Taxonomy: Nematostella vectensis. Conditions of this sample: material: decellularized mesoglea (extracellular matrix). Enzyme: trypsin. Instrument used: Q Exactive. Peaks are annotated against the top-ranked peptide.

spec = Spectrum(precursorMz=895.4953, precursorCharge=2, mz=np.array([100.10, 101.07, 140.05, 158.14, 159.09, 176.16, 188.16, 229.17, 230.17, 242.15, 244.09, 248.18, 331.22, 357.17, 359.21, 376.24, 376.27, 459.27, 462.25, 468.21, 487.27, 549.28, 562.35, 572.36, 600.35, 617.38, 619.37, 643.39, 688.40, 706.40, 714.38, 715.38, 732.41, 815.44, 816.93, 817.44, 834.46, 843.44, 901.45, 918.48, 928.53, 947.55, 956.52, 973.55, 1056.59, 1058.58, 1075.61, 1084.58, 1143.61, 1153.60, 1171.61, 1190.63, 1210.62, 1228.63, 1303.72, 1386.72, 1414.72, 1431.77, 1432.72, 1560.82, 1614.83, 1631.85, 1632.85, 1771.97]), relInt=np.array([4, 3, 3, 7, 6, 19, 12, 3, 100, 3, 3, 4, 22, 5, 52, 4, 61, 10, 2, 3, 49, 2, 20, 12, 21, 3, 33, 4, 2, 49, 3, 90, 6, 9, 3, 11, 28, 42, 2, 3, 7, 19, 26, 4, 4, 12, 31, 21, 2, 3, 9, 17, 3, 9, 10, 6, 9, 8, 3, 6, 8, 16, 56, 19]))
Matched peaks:
- 376.27: y1 +K[TMT6plex]
- 562.35: y2 +W
- 619.37: y3 +G
- 706.40: y4 +S
- 834.46: y5 +Q
- 947.55: y6 +L
- 1075.61: y7 +Q
- 1190.63: y8 +D
- 1303.72: y9 +L
- 1431.77: y10 +Q
- 359.21: b1 +[TMT6plex]-E
- 487.27: b2 +Q
- 600.35: b3 +L
- 715.38: b4 +D
- 843.44: b5 +Q
- 956.52: b6 +L
- 1084.58: b7 +Q
- 1171.61: b8 +S
- 1228.63: b9 +G
- 688.40: y4-H2O
- 817.44: y5-NH3
- 1058.58: y7-NH3
- 1153.60: b8-H2O
- 1210.62: b9-H2O
- 331.22: a1
- 459.27: a2
- 572.36: a3
- 815.44: a5
- 928.53: a6
- 1056.59: a7
- 1143.61: a8
- 242.15: internal QL
- 244.09: internal DQ
- 357.17: internal QLD
- 101.07: imm Q
- 159.09: imm W
- 230.17: whole tag
Call: [TMT6plex]-EQLDQLQSGWK[TMT6plex]
Probability: 99%
Matched intensity: 79%
Backbone bonds with an ion: 10 of 10
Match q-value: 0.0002
Precursor neutral mass: 1788.976 Da
Order taken from the database: none